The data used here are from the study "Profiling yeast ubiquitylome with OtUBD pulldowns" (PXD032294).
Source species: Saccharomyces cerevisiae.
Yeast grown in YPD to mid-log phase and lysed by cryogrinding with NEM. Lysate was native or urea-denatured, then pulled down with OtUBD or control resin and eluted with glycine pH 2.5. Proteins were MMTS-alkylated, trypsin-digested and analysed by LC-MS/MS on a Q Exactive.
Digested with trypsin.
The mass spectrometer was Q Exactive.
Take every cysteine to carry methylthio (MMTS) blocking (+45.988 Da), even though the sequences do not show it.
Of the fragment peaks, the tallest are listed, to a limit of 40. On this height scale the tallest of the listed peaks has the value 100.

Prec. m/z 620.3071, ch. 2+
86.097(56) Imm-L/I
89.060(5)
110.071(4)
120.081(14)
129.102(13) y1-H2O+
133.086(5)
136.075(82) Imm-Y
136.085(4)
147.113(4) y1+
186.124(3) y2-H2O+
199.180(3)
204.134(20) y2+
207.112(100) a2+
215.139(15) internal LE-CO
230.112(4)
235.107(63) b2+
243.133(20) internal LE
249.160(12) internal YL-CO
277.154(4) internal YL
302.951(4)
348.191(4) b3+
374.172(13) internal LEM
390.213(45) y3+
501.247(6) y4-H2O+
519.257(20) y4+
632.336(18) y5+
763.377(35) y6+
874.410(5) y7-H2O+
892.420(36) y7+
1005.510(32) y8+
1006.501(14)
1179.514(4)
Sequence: AYLEMLEWGK
Confidence in the match: confident
Modifications: none
Elemental formula: C58H86N12O16S
Calculated monoisotopic mass: 1238.6005 Da
Precursor error: -0.7 ppm
Explained intensity: 91%
Bonds covered: 8 of 9
Protein: N-terminal acetyltransferase A complex subunit NAT1 (NAT1, P12945)
Residues: 587-596
Taxon: Saccharomyces cerevisiae
Residues whose order the peaks leave open: A1-Y2